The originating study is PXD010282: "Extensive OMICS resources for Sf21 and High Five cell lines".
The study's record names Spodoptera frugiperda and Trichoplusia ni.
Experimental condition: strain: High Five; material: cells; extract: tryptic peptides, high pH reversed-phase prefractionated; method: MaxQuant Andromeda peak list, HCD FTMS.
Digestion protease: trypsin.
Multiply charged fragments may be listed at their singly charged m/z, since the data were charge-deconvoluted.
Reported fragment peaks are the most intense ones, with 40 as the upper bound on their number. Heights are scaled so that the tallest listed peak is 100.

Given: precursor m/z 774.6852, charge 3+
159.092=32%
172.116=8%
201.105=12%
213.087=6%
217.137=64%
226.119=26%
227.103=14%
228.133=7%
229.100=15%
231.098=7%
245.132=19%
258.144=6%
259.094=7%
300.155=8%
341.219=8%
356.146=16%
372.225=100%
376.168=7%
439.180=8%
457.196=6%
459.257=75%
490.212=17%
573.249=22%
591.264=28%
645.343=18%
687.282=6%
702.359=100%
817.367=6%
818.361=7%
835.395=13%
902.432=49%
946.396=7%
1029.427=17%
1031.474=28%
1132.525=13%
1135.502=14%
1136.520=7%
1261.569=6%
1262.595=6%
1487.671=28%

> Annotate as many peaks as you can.
372.225	y3
459.257	y4
645.343	y5
702.359	y6
902.432	y8
1031.474	y9
1132.525	y10
1261.569	y11
1487.671	y13
245.132	b2
835.395	b7
258.144	y2-NH3
817.367	b7-H2O
818.361	b7-NH3
217.137	a2
201.105	internal-PM-CO
213.087	internal-ET-H2O
226.119	internal-PQ
227.103	internal-PE
229.100	internal-PM
231.098	internal-ET
259.094	internal-EE
356.146	internal-PEE
376.168	internal-PMF
457.196	internal-TPEE
490.212	internal-PMFN
591.264	internal-PMFNT
159.092	immonium W

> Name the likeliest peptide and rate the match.
#1 MLPMFNTPEETEEAGWSPQK (confidence 99%)

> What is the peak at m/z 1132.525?
Assignment for m/z 1132.525: y10, i.e. the last 10 residues (TEEAGWSPQK), charge 1+.

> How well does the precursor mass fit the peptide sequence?
Referenced to the computed m/z of 774.6854, the error is -0.3 ppm.